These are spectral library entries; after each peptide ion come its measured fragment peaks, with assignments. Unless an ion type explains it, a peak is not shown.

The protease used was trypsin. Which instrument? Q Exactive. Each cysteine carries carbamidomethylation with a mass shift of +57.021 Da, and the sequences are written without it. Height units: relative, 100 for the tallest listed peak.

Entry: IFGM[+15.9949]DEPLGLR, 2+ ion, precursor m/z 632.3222
120.081	86	imm(F)
175.119	22	y1
233.164	100	a2
261.159	33	b2
318.181	10	b3
345.225	9	y3
555.361	55	y5
684.400	23	y6
799.428	29	y7
939.487	39	y9-CH4SO
1003.483	49	y9
ID confidence: 0.99

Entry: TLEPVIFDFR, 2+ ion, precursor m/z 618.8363
158.093	1	y1-NH3
175.119	11	y1
187.144	100	a2
197.129	17	b2-H2O
199.108	1	int. EP-CO
209.092	4	int. EP-H2O
215.139	42	b2
227.103	3	int. EP
243.134	3	int. LE
263.104	1	int. FD
305.161	3	y2-NH3
310.213	5	int. PVI
322.188	62	y2
326.172	3	b3-H2O
344.182	6	b3
376.187	2	int. IFD
437.214	7	y3
447.248	1	y7++
567.261	1	y4-NH3
572.308	3	int. PVIFD
584.284	19	y4
697.367	24	y5
796.435	12	y6
876.460	2	y7-NH3
893.489	77	y7
1004.517	5	y8-H2O
1022.532	16	y8
ID confidence: 0.99

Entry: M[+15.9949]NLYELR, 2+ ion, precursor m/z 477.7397
158.093	12	y1-NH3
175.120	73	y1
198.087	25	b2-CH4SO
262.086	29	b2
288.203	89	y2
311.172	11	b3-CH4SO
417.248	50	y3
580.309	100	y4
693.390	53	y5
807.433	33	y6
ID confidence: 0.99